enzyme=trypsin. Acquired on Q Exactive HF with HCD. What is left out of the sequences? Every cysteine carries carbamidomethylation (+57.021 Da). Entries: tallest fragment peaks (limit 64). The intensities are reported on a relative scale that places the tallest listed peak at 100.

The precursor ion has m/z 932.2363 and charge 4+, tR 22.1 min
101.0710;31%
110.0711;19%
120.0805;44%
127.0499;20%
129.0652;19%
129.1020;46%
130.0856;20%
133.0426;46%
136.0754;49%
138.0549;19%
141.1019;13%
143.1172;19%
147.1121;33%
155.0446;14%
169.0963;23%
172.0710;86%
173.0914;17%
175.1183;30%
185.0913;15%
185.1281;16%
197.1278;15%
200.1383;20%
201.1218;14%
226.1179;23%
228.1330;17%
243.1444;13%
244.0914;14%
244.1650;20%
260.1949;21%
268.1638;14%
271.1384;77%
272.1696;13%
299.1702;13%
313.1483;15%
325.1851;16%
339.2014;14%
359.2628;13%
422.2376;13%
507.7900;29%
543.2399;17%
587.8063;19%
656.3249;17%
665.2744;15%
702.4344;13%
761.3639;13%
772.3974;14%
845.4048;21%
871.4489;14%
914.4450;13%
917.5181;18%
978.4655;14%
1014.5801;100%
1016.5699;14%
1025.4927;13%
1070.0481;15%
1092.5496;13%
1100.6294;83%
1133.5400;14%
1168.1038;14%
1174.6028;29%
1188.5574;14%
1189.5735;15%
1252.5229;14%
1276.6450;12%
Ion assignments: y1+ (147.1121), y2+ (260.1949), y3+ (359.2628), y6+ (702.4344), y8+ (917.5181), y9+ (1014.5801), y9++ (507.7900), y10+ (1174.6028), y10++ (587.8063), b2+ (172.0710), b3+ (271.1384), b25++ (1276.6450), y1-H2O+ (129.1020), y1-NH3+ (130.0856), b2-NH3+ (155.0446), b23-NH3++ (1168.1038), a3+ (243.1444), internal-PAG (226.1179), internal-NLA (299.1702), internal-PSQ (313.1483), internal-QLP (339.2014), internal-PSQTE (543.2399), internal-PSQTEI (656.3249), immonium Q (101.0710), immonium H (110.0711), immonium F (120.0805), immonium C(cam) (133.0426)
Best hit: GNVVNLALGFSHPIDHQLPAGITAECPSQTEIVLK
Estimated confidence: 0.90
Theoretical neutral mass: 3724.9247 Da
Mass error: -2.3 ppm
Neutral mass: 3724.916 Da